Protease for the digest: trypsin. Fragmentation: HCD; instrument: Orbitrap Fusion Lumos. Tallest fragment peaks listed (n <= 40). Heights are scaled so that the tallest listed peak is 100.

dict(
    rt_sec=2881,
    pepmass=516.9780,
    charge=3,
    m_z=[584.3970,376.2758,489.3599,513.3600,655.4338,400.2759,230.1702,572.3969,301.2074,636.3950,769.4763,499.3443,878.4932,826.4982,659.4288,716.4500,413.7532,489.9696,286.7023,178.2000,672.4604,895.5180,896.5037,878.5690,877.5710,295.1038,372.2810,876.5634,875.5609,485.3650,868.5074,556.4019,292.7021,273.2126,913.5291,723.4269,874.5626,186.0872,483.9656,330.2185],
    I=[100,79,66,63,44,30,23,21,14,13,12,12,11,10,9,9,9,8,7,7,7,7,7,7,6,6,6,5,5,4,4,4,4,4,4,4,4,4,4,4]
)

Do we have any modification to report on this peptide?
Affirmative: a TMT 6/10/11-plex tag on the N-terminus, oxidation on M9 and a TMT 6/10/11-plex tag on K11.

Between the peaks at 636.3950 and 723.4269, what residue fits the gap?
The spacing of 87.0319 matches serine (S), whose residue mass is 87.0320.

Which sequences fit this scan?
1. (+229.16)-AVLAANGSM(+15.99)LK(+229.16) | secure, 99%

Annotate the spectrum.
int(AN) (186.0872), tag ion (230.1702), a1 (273.2126), b1 (301.2074), a2 (372.2810), y1 (376.2758), b2 (400.2759), a3 (485.3650), y2 (489.3599), b3 (513.3600), a4 (556.4019), y3-CH4SO (572.3969), b4 (584.3970), y3 (636.3950), b5 (655.4338), y4-CH4SO (659.4288), y5-CH4SO (716.4500), y4 (723.4269), b6 (769.4763), b7 (826.4982), b8-H2O (895.5180), b8-NH3 (896.5037), b8 (913.5291)

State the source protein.
3 beta-hydroxysteroid dehydrogenase/Delta 5-->4-isomerase type 1 (Hsd3b1, P24815), residues 165 to 175; the same sequence is also encoded elsewhere (other genes: 3).

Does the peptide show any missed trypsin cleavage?
Missed sites: 0.

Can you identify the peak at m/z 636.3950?
m/z 636.3950: y3, the last 3 residues (MLK), charge 1+.

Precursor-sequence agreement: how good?
The calculated m/z comes out at 516.9776, for an error of +0.7 ppm.